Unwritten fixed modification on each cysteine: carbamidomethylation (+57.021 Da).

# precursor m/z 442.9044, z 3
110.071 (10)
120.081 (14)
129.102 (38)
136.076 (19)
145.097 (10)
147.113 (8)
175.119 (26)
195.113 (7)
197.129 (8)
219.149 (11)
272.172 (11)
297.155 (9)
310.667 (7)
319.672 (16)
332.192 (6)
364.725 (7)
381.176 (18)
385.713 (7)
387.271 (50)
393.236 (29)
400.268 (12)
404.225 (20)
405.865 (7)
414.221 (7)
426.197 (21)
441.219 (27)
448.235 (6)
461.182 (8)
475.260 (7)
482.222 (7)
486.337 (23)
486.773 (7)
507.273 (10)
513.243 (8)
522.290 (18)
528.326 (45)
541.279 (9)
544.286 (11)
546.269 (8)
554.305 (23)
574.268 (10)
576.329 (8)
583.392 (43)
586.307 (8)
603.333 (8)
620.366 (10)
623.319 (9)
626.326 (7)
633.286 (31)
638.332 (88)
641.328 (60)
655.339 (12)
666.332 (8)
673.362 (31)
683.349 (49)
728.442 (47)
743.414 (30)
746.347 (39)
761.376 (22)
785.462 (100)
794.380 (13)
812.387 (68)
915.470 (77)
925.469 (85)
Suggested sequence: KSSVLEELHER - very strong
Share of listed intensity explained: 21%
Bond coverage: 6 of 10
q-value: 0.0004
Neutral mass: 1325.691 Da
Residues whose order the peaks leave open: K1-V4, H9-E10
Labelled peaks:
110.071 (10) = imm. H
120.081 (14) = n/a
129.102 (38) = n/a
136.076 (19) = n/a
145.097 (10) = n/a
147.113 (8) = n/a
175.119 (26) = y1+
195.113 (7) = n/a
197.129 (8) = n/a
219.149 (11) = n/a
272.172 (11) = n/a
297.155 (9) = n/a
310.667 (7) = n/a
319.672 (16) = n/a
332.192 (6) = n/a
364.725 (7) = n/a
381.176 (18) = n/a
385.713 (7) = n/a
387.271 (50) = n/a
393.236 (29) = n/a
400.268 (12) = n/a
404.225 (20) = n/a
405.865 (7) = n/a
414.221 (7) = n/a
426.197 (21) = n/a
441.219 (27) = y3+
448.235 (6) = n/a
461.182 (8) = n/a
475.260 (7) = n/a
482.222 (7) = n/a
486.337 (23) = n/a
486.773 (7) = n/a
507.273 (10) = n/a
513.243 (8) = n/a
522.290 (18) = n/a
528.326 (45) = n/a
541.279 (9) = n/a
544.286 (11) = n/a
546.269 (8) = n/a
554.305 (23) = y4+
574.268 (10) = n/a
576.329 (8) = n/a
583.392 (43) = n/a
586.307 (8) = n/a
603.333 (8) = n/a
620.366 (10) = n/a
623.319 (9) = n/a
626.326 (7) = n/a
633.286 (31) = n/a
638.332 (88) = n/a
641.328 (60) = n/a
655.339 (12) = n/a
666.332 (8) = n/a
673.362 (31) = n/a
683.349 (49) = y5+
728.442 (47) = n/a
743.414 (30) = n/a
746.347 (39) = n/a
761.376 (22) = n/a
785.462 (100) = n/a
794.380 (13) = y6-H2O+
812.387 (68) = y6+
915.470 (77) = n/a
925.469 (85) = y7+

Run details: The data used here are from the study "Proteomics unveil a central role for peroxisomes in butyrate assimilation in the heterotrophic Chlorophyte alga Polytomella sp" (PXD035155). The sample is from Polytomella sp. SAG 198.80. Sample conditions: strain: SAG 198.80; material: cells; medium: HAP medium with acetate (1 gC/L); time: exponential growth phase. Protein cleavage by trypsin. The mass spectrometer used for acquisition was Q Exactive HF.